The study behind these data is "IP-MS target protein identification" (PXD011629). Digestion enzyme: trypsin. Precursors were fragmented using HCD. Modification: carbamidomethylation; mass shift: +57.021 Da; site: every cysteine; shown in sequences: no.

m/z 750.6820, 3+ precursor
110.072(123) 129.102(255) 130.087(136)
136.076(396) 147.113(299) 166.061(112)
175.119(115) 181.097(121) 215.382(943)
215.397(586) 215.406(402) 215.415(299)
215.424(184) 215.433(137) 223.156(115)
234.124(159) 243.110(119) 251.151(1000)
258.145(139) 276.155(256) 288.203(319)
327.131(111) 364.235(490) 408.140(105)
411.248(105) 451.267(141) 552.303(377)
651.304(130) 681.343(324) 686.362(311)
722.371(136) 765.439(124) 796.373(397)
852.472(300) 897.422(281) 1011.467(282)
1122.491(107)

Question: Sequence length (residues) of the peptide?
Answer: 19 residues.

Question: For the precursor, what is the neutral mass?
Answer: 2249.024 Da = 3 × (m/z − 1.00728).

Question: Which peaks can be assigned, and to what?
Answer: 147.113: y(1) +K, 276.155: y(2) +E, 552.303: y(4) +YL, 681.343: y(5) +E, 796.373: y(6) +N[+0.9840], 897.422: y(7) +T, 1011.467: y(8) +N, 251.151: b(2) +LH, 364.235: b(3) +I, 451.267: b(4) +S, 129.102: y(1)-H2O, 130.087: y(1)-NH3, 258.145: y(2)-H2O, 1122.491: y(9)-NH3, 223.156: a(2), 243.110: internal-NQ, 408.140: internal-N[+0.9840]EY, 110.072: imm(H), 136.076: imm(Y)

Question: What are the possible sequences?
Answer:
* LHISPSNM[+15.9949]TNQNTN[+0.9840]EYLEK: 0.98

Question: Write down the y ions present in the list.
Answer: y1, y2, y4, y5, y6, y7 and y8.

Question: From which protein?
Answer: Histone deacetylase 1 (HDAC1, Q13547, Homo sapiens), residues 343 to 361.

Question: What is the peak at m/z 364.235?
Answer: m/z 364.235 is assigned as b(3), that is, the first 3 residues (LHI), charge 1+.